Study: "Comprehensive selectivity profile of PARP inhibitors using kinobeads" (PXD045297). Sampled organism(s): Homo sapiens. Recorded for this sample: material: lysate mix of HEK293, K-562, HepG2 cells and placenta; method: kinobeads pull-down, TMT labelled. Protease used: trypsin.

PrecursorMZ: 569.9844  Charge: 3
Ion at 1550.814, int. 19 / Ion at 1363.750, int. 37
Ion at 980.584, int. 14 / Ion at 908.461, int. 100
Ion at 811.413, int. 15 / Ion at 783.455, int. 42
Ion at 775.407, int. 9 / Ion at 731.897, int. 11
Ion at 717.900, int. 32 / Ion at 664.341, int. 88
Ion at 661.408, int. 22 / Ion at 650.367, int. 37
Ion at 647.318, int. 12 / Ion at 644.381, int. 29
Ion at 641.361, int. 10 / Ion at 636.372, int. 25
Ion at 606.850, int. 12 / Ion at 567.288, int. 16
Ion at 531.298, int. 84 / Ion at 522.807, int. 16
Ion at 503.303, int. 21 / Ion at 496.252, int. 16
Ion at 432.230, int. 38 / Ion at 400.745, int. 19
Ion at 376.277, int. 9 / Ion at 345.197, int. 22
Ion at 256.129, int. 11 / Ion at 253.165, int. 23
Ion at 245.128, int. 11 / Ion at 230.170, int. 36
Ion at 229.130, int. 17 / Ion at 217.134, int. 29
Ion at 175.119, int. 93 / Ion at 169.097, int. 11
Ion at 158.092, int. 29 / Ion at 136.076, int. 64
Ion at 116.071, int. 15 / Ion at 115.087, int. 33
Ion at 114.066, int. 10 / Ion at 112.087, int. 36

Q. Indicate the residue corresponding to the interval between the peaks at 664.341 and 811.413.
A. The gap equals 147.072 and corresponds to phenylalanine (F), which has a residue mass of 147.068.

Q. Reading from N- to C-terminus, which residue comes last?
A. Arginine (R)

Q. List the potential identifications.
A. [TMT6plex]-DSVLRPFPASYAR - 0.99

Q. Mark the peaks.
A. {"112.087": "imm R-NH3", "136.076": "imm Y", "158.092": "y_1-NH3", "169.097": "internal PA", "175.119": "y_1", "217.134": "internal PF-CO", "229.130": "y_2-NH3", "230.170": "tag ion", "245.128": "internal PF", "256.129": "internal PAS", "345.197": "b_1", "400.745": "b_5++", "432.230": "b_2", "496.252": "y_4", "503.303": "a_3", "522.807": "b_7++", "531.298": "b_3", "567.288": "y_5", "606.850": "b_9++", "641.361": "b_10-H2O++", "644.381": "b_4", "647.318": "y_6-NH3", "650.367": "b_10++", "664.341": "y_6", "731.897": "b_11++", "783.455": "b_5-NH3", "811.413": "y_7", "908.461": "y_8", "1363.750": "y_12"}